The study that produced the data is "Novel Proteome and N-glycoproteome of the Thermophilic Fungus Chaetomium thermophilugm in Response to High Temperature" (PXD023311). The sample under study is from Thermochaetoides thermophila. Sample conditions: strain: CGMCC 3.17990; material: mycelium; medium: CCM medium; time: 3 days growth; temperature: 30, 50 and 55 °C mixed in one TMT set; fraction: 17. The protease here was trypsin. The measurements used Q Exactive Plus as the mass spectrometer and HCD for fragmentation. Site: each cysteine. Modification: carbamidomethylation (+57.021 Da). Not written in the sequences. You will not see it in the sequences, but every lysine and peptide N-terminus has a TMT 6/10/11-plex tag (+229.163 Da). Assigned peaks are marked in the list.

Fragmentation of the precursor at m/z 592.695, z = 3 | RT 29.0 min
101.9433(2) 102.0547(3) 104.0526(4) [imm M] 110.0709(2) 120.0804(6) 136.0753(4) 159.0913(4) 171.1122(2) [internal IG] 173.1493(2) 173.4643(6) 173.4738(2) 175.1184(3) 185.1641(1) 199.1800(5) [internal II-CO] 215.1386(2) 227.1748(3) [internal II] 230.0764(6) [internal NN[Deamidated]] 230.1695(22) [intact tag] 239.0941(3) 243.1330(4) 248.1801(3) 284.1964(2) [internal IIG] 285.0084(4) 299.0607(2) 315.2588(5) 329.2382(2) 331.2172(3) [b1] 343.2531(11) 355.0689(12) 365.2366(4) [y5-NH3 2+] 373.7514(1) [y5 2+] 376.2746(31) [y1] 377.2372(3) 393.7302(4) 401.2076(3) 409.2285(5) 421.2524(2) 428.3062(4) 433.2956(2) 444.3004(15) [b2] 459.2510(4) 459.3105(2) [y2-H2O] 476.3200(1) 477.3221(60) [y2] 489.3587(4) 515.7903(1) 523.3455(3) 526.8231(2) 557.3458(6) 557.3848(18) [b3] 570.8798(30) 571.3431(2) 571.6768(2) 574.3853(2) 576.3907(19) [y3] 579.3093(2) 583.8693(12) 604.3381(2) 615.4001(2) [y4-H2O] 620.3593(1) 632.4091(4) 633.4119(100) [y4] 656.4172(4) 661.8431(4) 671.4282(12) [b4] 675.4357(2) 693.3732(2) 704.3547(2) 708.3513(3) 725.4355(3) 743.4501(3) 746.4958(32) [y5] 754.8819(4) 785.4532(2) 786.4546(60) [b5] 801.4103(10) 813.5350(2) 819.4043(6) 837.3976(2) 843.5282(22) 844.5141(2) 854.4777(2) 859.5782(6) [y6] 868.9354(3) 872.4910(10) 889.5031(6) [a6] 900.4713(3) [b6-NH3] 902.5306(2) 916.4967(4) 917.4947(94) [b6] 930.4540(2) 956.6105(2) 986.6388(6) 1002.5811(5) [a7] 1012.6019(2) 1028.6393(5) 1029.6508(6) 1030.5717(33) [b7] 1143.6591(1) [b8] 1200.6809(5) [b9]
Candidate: TIINN[Deamidated]MIIGVTK
Match confidence: fairly confident, 95%
Alternative assignments: none in contention
Calculated monoisotopic mass: 1775.0632 Da | Matched intensity: 65% | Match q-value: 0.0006 | Species: Chaetomium thermophilum | Measured neutral mass: 1775.063 Da